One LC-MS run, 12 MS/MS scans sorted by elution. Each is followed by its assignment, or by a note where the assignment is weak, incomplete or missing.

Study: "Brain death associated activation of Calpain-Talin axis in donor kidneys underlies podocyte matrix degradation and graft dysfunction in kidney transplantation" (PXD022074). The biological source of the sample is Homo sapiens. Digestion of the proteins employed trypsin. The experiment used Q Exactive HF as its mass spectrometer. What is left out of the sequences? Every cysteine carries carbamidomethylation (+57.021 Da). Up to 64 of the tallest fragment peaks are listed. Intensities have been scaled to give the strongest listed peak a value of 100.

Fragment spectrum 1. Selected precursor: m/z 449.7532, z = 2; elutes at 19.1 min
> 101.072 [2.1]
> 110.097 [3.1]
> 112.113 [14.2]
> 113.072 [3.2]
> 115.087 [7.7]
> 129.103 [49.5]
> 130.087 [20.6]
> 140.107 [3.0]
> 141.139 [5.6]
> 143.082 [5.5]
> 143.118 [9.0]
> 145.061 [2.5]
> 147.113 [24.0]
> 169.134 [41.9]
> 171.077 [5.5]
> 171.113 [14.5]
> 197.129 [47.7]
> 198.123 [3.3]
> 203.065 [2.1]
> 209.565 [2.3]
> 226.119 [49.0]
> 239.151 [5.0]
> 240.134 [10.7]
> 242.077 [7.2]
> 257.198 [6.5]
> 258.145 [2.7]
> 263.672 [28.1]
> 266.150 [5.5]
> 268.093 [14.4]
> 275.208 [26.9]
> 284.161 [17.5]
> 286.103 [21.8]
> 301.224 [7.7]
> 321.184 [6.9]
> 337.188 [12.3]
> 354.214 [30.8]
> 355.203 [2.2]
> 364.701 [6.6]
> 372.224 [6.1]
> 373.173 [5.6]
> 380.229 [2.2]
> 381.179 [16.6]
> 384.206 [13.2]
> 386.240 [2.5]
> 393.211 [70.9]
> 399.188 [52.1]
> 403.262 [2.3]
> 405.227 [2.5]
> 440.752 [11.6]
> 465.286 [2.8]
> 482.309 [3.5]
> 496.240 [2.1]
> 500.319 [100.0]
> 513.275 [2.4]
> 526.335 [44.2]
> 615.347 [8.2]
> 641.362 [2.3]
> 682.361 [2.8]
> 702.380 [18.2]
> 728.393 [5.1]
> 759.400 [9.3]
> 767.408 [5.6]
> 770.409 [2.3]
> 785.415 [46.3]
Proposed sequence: not identified
Precursor neutral mass: 897.492 Da

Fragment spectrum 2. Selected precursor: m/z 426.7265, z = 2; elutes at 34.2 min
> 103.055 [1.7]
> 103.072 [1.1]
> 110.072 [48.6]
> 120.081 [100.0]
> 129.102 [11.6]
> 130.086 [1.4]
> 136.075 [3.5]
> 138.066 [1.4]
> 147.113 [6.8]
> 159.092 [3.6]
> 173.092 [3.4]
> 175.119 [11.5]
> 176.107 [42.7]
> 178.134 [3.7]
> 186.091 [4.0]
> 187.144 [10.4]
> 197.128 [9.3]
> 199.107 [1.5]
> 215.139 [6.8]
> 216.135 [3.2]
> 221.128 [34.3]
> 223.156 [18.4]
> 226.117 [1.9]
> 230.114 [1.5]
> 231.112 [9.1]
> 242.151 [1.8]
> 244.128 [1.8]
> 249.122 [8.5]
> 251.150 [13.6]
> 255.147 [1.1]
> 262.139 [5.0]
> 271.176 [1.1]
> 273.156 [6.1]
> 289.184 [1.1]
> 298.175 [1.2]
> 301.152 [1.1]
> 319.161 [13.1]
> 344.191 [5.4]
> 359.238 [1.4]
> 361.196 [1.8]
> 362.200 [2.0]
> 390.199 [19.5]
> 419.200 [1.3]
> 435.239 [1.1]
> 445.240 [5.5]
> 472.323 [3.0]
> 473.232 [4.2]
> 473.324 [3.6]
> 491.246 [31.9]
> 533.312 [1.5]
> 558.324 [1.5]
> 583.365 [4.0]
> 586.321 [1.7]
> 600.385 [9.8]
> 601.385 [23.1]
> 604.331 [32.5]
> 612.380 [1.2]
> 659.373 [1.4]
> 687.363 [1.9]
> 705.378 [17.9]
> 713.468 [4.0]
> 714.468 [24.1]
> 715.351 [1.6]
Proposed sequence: FTITAGS(fo)K
Confidence: 90%
Molecular formula: C38H61N9O13; Cleavages seen: 7 of 7; Precursor neutral mass: 851.438 Da; Order not fixed by the main ion series: none
Peak annotations: {"120.081": "imm F", "129.102": "y1-H2O", "130.086": "y1-NH3", "147.113": "y1", "173.092": "internal TA", "187.144": "internal TI-CO", "197.128": "internal TI-H2O", "215.139": "internal TI", "221.128": "a2", "230.114": "internal TAG", "231.112": "b2-H2O", "244.128": "y2-H2O", "249.122": "b2", "262.139": "y2", "301.152": "y3-H2O", "319.161": "y3", "390.199": "y4", "445.240": "b4-H2O", "473.232": "y5-H2O", "491.246": "y5", "586.321": "y6-H2O", "604.331": "y6", "687.363": "y7-H2O", "705.378": "y7"}

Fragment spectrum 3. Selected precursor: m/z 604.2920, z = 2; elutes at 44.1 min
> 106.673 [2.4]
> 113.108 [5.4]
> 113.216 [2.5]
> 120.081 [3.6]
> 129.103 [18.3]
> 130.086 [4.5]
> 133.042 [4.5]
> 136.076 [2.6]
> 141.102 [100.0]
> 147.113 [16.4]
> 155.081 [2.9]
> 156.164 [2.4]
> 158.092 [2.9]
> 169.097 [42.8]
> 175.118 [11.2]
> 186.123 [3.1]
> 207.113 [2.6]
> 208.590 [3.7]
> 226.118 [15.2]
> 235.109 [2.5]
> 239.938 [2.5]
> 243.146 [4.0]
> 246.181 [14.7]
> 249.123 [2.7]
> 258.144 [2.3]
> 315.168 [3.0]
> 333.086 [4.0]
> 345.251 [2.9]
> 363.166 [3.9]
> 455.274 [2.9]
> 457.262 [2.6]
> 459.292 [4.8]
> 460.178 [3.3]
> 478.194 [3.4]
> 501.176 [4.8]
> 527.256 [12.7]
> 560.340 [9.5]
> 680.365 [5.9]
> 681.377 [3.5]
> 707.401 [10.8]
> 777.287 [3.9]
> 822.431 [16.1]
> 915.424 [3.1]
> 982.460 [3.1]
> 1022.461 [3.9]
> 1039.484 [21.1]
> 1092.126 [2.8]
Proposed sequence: (+26)-AAGCDFTNVVK
Confidence: 85%
Other contenders: something else - 15%
Cleavages seen: 9 of 10; Precursor neutral mass: 1206.569 Da; Order not fixed by the main ion series: A1-A2
Peak annotations: {"120.081": "imm F", "129.103": "y1-H2O", "130.086": "y1-NH3", "133.042": "imm C(cam)", "141.102": "a2", "147.113": "y1", "169.097": "b2", "226.118": "b3", "246.181": "y2", "249.123": "internal FT", "315.168": "internal TNV", "333.086": "internal GCD", "345.251": "y3", "363.166": "internal FTN", "459.292": "y4", "478.194": "internal DFTN", "501.176": "b5", "560.340": "y5", "707.401": "y6", "822.431": "y7", "982.460": "y8", "1022.461": "y9-NH3", "1039.484": "y9"}

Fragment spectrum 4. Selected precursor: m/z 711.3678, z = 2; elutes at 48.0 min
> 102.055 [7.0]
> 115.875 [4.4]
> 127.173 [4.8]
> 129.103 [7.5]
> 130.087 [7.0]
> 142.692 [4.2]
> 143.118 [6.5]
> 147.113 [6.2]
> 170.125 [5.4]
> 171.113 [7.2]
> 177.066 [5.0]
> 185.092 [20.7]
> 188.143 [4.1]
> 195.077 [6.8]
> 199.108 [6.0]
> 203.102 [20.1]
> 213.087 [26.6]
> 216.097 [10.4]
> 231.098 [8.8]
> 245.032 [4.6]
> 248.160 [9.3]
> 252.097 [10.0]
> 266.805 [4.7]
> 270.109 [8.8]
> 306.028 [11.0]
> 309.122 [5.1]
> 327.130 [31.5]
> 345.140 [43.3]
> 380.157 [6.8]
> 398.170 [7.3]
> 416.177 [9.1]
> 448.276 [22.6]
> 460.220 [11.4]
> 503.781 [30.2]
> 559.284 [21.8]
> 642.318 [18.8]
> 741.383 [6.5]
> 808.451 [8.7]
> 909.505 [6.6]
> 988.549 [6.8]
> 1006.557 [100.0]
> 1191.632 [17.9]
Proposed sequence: (ac)-STGGAPTFNVTVTK
Confidence: 80%
Other contenders: something else - 20%
Precursor neutral mass: 1420.721 Da
Peak annotations: {"102.055": "a1", "129.103": "y1-H2O", "130.087": "y1-NH3", "147.113": "y1", "171.113": "internal PT-CO", "199.108": "internal PT", "203.102": "a2", "213.087": "b2-H2O", "216.097": "internal TGG", "231.098": "b2", "248.160": "y2", "270.109": "b3-H2O", "327.130": "b4-H2O", "345.140": "b4", "398.170": "b5-H2O", "416.177": "b5", "448.276": "y4", "460.220": "internal PTFN", "503.781": "y9 2+", "559.284": "internal PTFNV", "808.451": "y7", "909.505": "y8", "988.549": "y9-H2O", "1006.557": "y9", "1191.632": "y12"}

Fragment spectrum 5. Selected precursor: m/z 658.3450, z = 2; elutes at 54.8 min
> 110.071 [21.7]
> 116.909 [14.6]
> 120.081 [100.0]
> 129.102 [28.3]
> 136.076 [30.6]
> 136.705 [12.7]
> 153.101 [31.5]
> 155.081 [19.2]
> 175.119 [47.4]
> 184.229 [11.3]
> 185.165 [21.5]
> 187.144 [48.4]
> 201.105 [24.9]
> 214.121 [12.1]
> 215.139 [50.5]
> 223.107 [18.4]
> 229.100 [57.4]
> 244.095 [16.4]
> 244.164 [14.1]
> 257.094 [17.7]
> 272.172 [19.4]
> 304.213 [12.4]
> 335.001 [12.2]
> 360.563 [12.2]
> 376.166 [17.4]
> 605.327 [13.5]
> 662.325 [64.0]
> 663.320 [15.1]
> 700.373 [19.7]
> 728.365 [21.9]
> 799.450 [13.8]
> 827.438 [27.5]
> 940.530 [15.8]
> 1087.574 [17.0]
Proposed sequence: PMFIVNT(fo)NVPR
Confidence: 80%
Other contenders: something else - 20%
Precursor neutral mass: 1314.675 Da
Peak annotations: {"120.081": "imm F", "175.119": "y1", "201.105": "a2", "229.100": "b2", "272.172": "y2", "376.166": "b3", "728.365": "y6", "827.438": "y7", "940.530": "y8", "1087.574": "y9"}

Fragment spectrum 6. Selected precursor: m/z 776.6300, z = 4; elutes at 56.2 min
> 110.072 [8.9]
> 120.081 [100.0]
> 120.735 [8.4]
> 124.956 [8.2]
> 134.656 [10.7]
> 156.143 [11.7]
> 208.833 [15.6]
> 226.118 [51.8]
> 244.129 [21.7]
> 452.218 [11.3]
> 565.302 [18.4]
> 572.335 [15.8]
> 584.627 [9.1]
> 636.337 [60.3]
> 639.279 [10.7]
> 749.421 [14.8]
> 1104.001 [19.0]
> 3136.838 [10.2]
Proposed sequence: GSVLPNSDKKADCTITMADSDFLALM(ox)TGK via the M+1 peak
Confidence: 60%
Other contenders: something else - 40%
Precursor neutral mass: 3102.491 Da (M+1 peak)
Peak annotations: {"120.081": "imm F", "226.118": "b3-H2O", "244.129": "b3", "452.218": "y4", "565.302": "y5", "636.337": "y6", "749.421": "y7", "1104.001": "b21 2+"}

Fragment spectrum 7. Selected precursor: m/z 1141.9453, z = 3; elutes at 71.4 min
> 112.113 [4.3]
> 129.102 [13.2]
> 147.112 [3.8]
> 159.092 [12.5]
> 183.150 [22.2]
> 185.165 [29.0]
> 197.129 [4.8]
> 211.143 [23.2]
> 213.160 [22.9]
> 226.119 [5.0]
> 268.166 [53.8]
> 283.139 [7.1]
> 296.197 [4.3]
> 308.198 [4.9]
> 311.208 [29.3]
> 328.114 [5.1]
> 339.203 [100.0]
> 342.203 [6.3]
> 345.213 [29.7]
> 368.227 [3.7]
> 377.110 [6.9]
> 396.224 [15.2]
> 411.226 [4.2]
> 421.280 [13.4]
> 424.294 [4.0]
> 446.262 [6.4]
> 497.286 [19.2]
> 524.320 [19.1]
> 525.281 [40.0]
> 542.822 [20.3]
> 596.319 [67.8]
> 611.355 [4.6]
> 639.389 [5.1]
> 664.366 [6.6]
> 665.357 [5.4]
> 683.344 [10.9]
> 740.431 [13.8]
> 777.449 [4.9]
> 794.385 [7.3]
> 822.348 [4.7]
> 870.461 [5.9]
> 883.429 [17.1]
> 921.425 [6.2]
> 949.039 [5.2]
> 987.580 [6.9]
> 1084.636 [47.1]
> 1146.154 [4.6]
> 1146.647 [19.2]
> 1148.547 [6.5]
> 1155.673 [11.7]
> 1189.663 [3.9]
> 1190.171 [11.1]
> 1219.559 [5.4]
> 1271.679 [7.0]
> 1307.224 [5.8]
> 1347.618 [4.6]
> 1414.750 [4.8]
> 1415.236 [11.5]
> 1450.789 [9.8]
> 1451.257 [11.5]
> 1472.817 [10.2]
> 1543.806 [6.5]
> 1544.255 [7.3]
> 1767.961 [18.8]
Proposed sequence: (+26)-LAGAWASEAYSPQGLKPVVSTEAPPIIFATPTK
Confidence: 90%
Cleavages seen: 19 of 32; Precursor neutral mass: 3422.814 Da; Order not fixed by the main ion series: L1-A2, E8-A9, P12-K16, P17-V19, S20-E22, P25-I26, F28-A29, P31-T32
Peak annotations: {"112.113": "a1", "129.102": "y1-H2O", "147.112": "y1", "159.092": "imm W", "183.150": "a2", "197.129": "internal PV", "211.143": "b2", "226.119": "internal PQ", "268.166": "b3", "283.139": "internal PQG", "296.197": "internal PVV", "308.198": "internal PPI", "311.208": "a4", "339.203": "b4", "345.213": "y3", "396.224": "internal PQGL", "421.280": "internal PPII", "424.294": "internal KPVV", "446.262": "y4", "497.286": "a5", "524.320": "internal PQGLK", "525.281": "b5", "542.822": "y10 2+", "596.319": "b6", "639.389": "internal PPIIFA", "664.366": "y6", "683.344": "b7", "777.449": "y7", "794.385": "b8-H2O", "883.429": "b9", "987.580": "y9", "1084.636": "y10", "1146.154": "y22 2+", "1155.673": "y11", "1189.663": "y23 2+", "1414.750": "y27 2+", "1472.817": "y14", "1767.961": "y17"}

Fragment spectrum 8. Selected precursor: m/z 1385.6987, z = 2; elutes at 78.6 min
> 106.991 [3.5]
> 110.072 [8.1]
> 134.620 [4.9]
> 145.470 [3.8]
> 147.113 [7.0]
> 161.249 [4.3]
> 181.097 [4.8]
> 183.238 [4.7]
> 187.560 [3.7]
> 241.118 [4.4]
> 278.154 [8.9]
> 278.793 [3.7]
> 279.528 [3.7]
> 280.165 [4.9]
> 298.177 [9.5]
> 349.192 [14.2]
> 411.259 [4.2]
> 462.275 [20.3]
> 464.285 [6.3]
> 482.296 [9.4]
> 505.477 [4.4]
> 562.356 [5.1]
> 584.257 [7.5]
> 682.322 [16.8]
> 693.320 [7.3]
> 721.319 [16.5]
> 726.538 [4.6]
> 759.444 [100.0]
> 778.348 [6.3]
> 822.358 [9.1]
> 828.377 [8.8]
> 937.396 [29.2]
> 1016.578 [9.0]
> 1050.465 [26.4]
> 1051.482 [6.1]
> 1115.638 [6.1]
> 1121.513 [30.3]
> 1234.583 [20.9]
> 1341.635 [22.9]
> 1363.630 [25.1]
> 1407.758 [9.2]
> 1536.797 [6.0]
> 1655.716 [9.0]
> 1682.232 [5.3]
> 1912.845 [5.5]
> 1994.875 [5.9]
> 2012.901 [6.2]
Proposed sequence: (+26)-VDIDDHTDLAIEYEVSAVPTVLAMK
Confidence: 85%
Other contenders: something else - 15%
Cleavages seen: 16 of 24; Precursor neutral mass: 2769.383 Da; Order not fixed by the main ion series: V1-D2, I3-D5, Y13-E14, S16-V18, P19-V21
Peak annotations: {"110.072": "imm H", "147.113": "y1", "241.118": "b2", "278.154": "y2", "280.165": "internal VPT-H2O", "298.177": "internal VPT", "349.192": "y3", "411.259": "internal PTVL", "462.275": "y4", "482.296": "internal PTVLA", "584.257": "b5", "682.322": "b12 2+", "693.320": "a6", "721.319": "b6", "759.444": "y7", "822.358": "b7", "828.377": "b14 2+", "937.396": "b8", "1016.578": "y10", "1050.465": "b9", "1115.638": "y11", "1121.513": "b10", "1234.583": "b11", "1363.630": "b12", "1407.758": "y13", "1536.797": "y14"}

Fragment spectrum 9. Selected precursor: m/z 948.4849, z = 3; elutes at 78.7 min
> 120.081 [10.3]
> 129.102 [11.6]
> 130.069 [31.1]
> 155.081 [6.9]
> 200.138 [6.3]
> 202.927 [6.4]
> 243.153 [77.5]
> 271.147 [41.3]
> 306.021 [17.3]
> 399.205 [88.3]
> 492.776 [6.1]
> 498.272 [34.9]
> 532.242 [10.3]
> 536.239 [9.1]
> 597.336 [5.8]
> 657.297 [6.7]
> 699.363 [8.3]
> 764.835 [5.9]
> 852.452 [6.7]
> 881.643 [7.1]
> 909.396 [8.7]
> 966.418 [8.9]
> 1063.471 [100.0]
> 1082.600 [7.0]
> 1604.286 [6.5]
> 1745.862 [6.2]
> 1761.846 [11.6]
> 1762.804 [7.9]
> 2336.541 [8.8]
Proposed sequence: (+26)-IMQVVDEKLPGLLGNFPGPFEEEMK
Confidence: 40%
Other contenders: something else - 60%
Precursor neutral mass: 2842.433 Da
Peak annotations: {"120.081": "imm F", "129.102": "y1-H2O", "155.081": "internal PG", "243.153": "a2", "271.147": "b2", "399.205": "b3", "498.272": "b4", "532.242": "y9 2+", "536.239": "y4", "597.336": "b5", "909.396": "y7", "966.418": "y8", "1063.471": "y9", "1082.600": "b9", "1761.846": "y16"}

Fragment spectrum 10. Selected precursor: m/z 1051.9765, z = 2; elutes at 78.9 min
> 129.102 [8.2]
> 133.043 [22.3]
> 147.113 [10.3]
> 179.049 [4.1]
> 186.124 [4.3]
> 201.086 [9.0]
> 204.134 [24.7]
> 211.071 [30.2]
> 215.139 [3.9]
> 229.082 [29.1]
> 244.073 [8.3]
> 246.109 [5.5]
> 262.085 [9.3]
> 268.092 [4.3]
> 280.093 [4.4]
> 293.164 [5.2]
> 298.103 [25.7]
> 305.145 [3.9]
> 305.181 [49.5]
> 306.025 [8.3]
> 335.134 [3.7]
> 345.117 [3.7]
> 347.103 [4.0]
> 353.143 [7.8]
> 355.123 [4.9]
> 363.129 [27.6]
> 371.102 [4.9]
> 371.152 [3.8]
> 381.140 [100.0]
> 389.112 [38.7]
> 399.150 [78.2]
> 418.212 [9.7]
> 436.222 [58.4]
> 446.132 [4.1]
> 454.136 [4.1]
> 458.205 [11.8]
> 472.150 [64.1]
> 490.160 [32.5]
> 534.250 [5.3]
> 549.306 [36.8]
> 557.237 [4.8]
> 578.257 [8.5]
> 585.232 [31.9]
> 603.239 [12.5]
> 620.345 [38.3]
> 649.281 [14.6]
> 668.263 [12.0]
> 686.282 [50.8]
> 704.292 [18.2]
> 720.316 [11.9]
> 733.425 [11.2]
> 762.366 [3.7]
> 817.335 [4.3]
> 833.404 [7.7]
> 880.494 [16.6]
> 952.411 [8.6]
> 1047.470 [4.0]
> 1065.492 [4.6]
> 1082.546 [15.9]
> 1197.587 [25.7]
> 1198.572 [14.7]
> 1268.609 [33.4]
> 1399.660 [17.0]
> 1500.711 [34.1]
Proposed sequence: (ac)-ADCTITMADSDFLALMTGK
Confidence: 90%
Molecular formula: C88H143N21O32S3; Cleavages seen: 16 of 18; Precursor neutral mass: 2101.938 Da; Order not fixed by the main ion series: A1-D2, S10-D11
Peak annotations: {"129.102": "y1-H2O", "133.043": "imm C(cam)", "147.113": "y1", "186.124": "y2-H2O", "201.086": "a2", "204.134": "y2", "211.071": "b2-H2O", "215.139": "internal TI", "229.082": "b2", "244.073": "internal CT-H2O", "262.085": "internal CT", "305.181": "y3", "371.102": "b3-H2O", "389.112": "b3", "418.212": "y4-H2O", "436.222": "y4", "472.150": "b4-H2O", "490.160": "b4", "549.306": "y5", "585.232": "b5-H2O", "603.239": "b5", "620.345": "y6", "686.282": "b6-H2O", "704.292": "b6", "733.425": "y7", "880.494": "y8", "1082.546": "y10", "1197.587": "y11", "1268.609": "y12", "1399.660": "y13", "1500.711": "y14"}

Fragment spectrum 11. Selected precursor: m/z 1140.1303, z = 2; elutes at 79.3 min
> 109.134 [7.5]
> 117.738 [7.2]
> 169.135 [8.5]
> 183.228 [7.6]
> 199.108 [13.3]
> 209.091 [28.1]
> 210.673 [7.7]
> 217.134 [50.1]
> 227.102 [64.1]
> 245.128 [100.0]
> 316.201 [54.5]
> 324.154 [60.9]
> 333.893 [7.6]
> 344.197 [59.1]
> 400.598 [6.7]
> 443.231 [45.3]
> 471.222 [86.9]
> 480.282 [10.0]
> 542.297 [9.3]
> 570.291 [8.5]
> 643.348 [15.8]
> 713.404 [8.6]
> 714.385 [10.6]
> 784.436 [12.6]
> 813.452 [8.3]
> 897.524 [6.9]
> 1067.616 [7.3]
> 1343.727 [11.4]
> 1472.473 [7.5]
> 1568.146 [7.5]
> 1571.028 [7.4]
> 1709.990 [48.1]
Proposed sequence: (+26)-EAPFVPVGIAGFAAIVAYGLYK
Confidence: 40%
Other contenders: something else - 60%
Precursor neutral mass: 2278.246 Da
Peak annotations: {"199.108": "a2", "209.091": "b2-H2O", "217.134": "internal PF-CO", "227.102": "b2", "245.128": "internal PF", "324.154": "b3", "344.197": "internal PFV", "443.231": "a4", "471.222": "b4", "480.282": "y4", "542.297": "a5", "570.291": "b5", "643.348": "y5", "714.385": "y6", "813.452": "y7", "1343.727": "y13", "1709.990": "y17"}

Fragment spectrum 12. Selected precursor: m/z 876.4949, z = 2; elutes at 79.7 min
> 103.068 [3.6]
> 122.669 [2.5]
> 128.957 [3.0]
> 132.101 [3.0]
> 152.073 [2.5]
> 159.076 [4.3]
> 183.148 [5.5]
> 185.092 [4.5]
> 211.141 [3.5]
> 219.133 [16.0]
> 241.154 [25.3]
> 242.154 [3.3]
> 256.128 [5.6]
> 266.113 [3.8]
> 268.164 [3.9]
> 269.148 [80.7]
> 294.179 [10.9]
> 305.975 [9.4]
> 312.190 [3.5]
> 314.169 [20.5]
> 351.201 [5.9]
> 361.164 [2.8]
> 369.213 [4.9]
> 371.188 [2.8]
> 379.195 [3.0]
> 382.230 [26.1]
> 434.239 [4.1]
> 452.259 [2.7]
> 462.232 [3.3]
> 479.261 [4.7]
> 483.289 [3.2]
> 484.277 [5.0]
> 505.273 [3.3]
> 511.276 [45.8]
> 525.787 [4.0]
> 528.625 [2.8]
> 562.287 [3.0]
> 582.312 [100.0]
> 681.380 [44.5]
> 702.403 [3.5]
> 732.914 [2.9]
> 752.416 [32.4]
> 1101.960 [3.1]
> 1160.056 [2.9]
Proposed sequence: (+26)-IEIEAVAIQGPLTTASL
Confidence: 90%
Cleavages seen: 9 of 16; Precursor neutral mass: 1750.975 Da; Order not fixed by the main ion series: I1-E2, I8-G10, P11-A15
Peak annotations: {"132.101": "y1", "159.076": "internal AS", "183.148": "internal PL-CO", "211.141": "internal PL", "219.133": "y2", "241.154": "a2", "268.164": "internal GPL", "269.148": "b2", "294.179": "internal PLT-H2O", "312.190": "internal PLT", "314.169": "internal IEA", "369.213": "internal GPLT", "382.230": "b3", "484.277": "internal PLTTA", "511.276": "b4", "582.312": "b5", "681.380": "b6", "702.403": "y7", "752.416": "b7"}